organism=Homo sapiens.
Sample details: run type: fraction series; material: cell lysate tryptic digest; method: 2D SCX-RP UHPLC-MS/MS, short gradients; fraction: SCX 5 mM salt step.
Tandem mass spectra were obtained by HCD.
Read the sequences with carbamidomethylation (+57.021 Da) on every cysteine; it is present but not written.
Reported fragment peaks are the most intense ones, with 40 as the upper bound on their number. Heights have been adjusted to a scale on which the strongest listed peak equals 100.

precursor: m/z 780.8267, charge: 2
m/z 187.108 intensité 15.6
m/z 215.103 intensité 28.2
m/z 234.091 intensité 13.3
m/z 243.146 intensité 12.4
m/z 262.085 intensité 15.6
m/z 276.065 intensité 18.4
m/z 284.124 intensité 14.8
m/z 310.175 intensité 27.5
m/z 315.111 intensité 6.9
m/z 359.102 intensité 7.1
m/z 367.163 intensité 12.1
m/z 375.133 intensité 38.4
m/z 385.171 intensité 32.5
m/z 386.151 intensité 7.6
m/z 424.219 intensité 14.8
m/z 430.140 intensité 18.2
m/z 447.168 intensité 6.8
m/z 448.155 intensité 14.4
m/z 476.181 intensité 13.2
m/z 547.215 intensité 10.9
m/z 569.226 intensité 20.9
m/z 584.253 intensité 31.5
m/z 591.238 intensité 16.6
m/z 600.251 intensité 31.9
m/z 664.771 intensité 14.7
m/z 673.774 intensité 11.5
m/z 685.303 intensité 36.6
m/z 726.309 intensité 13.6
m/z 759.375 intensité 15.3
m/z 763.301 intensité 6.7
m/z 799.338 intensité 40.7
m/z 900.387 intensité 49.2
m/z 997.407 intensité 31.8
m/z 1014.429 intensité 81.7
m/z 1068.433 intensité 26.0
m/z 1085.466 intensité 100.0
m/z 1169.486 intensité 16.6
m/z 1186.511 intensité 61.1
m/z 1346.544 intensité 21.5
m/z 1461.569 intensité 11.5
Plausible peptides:
1) VDCTANTNTCNKY: firm
Modified residues: only the fixed ones
Molecular formula: C61H97N19O25S2
Calculated mass: 1559.6344 Da
Taxon: Homo sapiens
Observed mass: 1559.639 Da
Order not shown by the fragments: K12-Y13
Assigned peaks: 187.108: a2 | 215.103: b2 | 234.091: internal CT-CO | 243.146: internal NK | 262.085: internal CT | 276.065: internal DC | 310.175: y2 | 375.133: b3 | 424.219: y3 | 447.168: internal CTAN | 476.181: b4 | 547.215: b5 | 584.253: y4 | 664.771: y11-H2O++ | 673.774: y11++ | 685.303: y5 | 799.338: y6 | 900.387: y7 | 997.407: y8-NH3 | 1014.429: y8 | 1068.433: y9-NH3 | 1085.466: y9 | 1169.486: y10-NH3 | 1186.511: y10 | 1346.544: y11 | 1461.569: y12